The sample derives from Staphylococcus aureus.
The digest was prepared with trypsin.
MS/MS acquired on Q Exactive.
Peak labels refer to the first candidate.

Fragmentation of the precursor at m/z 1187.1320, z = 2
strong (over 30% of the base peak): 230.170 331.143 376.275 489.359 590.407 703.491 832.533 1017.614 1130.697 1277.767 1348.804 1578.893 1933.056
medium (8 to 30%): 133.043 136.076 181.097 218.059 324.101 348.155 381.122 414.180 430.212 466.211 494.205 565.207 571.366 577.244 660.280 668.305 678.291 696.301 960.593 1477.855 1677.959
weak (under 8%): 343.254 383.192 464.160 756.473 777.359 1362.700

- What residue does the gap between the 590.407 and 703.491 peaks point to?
  Gap: 113.084 | Match: leucine or isoleucine (L/I) | Residue mass: 113.084

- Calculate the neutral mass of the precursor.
  From (m/z − 1.00728) × 2 we get 2372.249 Da.

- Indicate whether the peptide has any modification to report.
  Yep: carbamidomethylation on C4 and a TMT 6/10/11-plex tag on K19.

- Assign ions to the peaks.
  m/z 133.043: C(cam) immonium
m/z 136.076: Y immonium
m/z 218.059: int. C[+57.0215]G
m/z 230.170: tag ion
m/z 324.101: int. YC[+57.0215]
m/z 331.143: int. C[+57.0215]GL
m/z 348.155: b3-H2O
m/z 376.275: y1
m/z 381.122: int. YC[+57.0215]G
m/z 430.212: int. C[+57.0215]GLV
m/z 489.359: y2
m/z 494.205: int. YC[+57.0215]GL
m/z 565.207: b5-H2O
m/z 590.407: y3
m/z 668.305: a6
m/z 678.291: b6-H2O
m/z 696.301: b6
m/z 703.491: y4
m/z 777.359: b7-H2O
m/z 832.533: y5
m/z 960.593: y6
m/z 1017.614: y7
m/z 1130.697: y8
m/z 1277.767: y9
m/z 1348.804: y10
m/z 1477.855: y11
m/z 1578.893: y12
m/z 1677.959: y13

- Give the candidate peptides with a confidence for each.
  TTYC[+57.0215]GLVTEAFLGQEITLK[+229.1629] (0.99)

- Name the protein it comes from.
  Aspartate--tRNA ligase (aspS, P67014), residues 5 to 23.